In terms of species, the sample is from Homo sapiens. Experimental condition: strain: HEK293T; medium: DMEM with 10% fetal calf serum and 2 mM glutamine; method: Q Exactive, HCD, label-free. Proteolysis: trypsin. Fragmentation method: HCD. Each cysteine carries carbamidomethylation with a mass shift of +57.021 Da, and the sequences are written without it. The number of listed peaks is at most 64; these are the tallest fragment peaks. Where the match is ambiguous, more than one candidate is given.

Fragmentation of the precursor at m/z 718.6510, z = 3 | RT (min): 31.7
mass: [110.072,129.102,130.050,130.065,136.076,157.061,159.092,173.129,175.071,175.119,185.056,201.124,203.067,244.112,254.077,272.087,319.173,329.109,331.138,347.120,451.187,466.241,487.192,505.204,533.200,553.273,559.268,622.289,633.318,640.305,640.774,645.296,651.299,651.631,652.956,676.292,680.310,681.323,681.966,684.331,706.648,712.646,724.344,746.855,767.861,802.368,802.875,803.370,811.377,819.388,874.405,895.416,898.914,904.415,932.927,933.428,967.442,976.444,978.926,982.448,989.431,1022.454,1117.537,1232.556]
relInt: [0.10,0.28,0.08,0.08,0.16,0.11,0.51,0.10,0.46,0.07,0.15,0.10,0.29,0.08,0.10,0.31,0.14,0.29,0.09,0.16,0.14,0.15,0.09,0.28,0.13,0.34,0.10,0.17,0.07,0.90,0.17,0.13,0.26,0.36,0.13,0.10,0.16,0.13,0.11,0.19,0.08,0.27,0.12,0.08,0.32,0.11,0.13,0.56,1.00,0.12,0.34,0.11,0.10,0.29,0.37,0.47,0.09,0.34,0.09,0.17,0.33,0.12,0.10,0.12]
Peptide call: DSSGWSSSKDKDAYSSFGSR (confident)
Theoretical neutral mass: 2152.9298 Da; Mass error: +0.7 ppm; Bond coverage: 17 of 19; Source protein: ATP-dependent RNA helicase DDX3X (DDX3X, O00571); Residues: 56-75; Taxon: Homo sapiens; Neutral mass: 2152.931 Da
Peak assignments:
m/z 136.08: imm. Y
m/z 159.09: imm. W
m/z 175.07: a(2)
m/z 175.12: y(1)
m/z 185.06: b(2)-H2O
m/z 203.07: b(2)
m/z 272.09: b(3)-H2O
m/z 319.17: y(3)
m/z 329.11: b(4)-H2O
m/z 331.14: SGW internal
m/z 347.12: b(4)
m/z 466.24: y(4)
m/z 505.20: a(5)
m/z 533.20: b(5)
m/z 553.27: y(5)
m/z 559.27: y(10)²⁺
m/z 622.29: y(6)-H2O
m/z 640.31: y(6)
m/z 640.77: b(12)²⁺
m/z 651.30: y(18)³⁺
m/z 651.63: y(18)³⁺ isotope
m/z 676.29: b(13)²⁺
m/z 680.31: y(19)³⁺
m/z 712.65: precursor-H2O³⁺
m/z 724.34: y(13)²⁺
m/z 767.86: y(14)²⁺
m/z 802.37: y(15)-H2O²⁺
m/z 802.88: y(15)-H2O²⁺ isotope
m/z 803.37: y(7)
m/z 811.38: y(15)²⁺
m/z 874.41: y(8)
m/z 895.42: y(16)-H2O²⁺
m/z 904.42: y(16)²⁺
m/z 932.93: y(17)²⁺
m/z 933.43: y(17)²⁺ isotope
m/z 967.44: y(18)-H2O²⁺
m/z 976.44: y(18)²⁺
m/z 989.43: y(9)
m/z 1117.54: y(10)
m/z 1232.56: y(11)